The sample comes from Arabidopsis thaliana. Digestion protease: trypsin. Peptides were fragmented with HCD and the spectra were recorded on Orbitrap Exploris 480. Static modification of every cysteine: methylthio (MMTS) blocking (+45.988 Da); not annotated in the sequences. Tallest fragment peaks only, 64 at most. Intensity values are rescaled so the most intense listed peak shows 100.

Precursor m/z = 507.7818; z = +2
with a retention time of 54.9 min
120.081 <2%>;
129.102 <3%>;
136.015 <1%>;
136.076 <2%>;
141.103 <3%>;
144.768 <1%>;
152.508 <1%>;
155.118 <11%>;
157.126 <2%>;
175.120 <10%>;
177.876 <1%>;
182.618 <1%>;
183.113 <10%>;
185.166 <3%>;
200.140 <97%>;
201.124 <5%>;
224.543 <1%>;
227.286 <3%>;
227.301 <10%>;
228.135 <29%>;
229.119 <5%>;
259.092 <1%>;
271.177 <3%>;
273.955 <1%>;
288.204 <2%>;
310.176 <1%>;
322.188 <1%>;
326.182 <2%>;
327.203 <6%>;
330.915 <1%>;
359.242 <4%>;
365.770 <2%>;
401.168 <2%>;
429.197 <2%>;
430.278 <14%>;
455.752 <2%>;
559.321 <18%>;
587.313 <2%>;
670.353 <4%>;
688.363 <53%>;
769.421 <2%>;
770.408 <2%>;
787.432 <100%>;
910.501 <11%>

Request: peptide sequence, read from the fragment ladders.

The precursor m/z of 507.7818 at charge 2+ translates to a neutral mass of 1013.549 Da.

y ions: C-terminus first, starting mass water plus a proton (19.018):
y1 175.120: +156.102 = R
y2 288.204: +113.084 = L/I
y3 359.242: +71.038 = A
y4 430.278: +71.036 = A
y5 559.321: +129.043 = maybe E
y6 688.363: +129.042 = E
y7 787.432: +99.069 = V
Step from the last y ion to MH+: 227.12 = maybe A + R, or L/I + N, or Q + V; order not shown

b fragments, read from the N-terminus, starting with one proton (1.007):
b2 228.135: +227.128 = maybe A + R, or L/I + N, or Q + V; order not shown
b3 327.203: +99.068 = V

So far the sequence reads <227.128>VE<129.043>AALR, with masses in place of the unread parts. Mass does not tell L from I, so L stands for either.

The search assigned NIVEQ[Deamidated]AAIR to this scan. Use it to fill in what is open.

Gap 227.128 -> NI (227.127)
Gap 129.043 -> Q[Deamidated] (129.043)
The peptide's calculated mass is 1013.551 Da.

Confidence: 99%
Peak labels: 175.12 y1, 288.20 y2, 359.24 y3, 430.28 y4, 559.32 y5, 688.36 y6, 787.43 y7, 228.14 b2, 327.20 b3, 271.18 y2-NH3, 670.35 y6-H2O, 769.42 y7-H2O, 770.41 y7-NH3, 310.18 b3-NH3, 200.14 a2, 201.12 int VE-CO, 229.12 int VE, 259.09 int EQ[Deamidated], 401.17 int EQ[Deamidated]AA, 429.20 int VEQ[Deamidated]A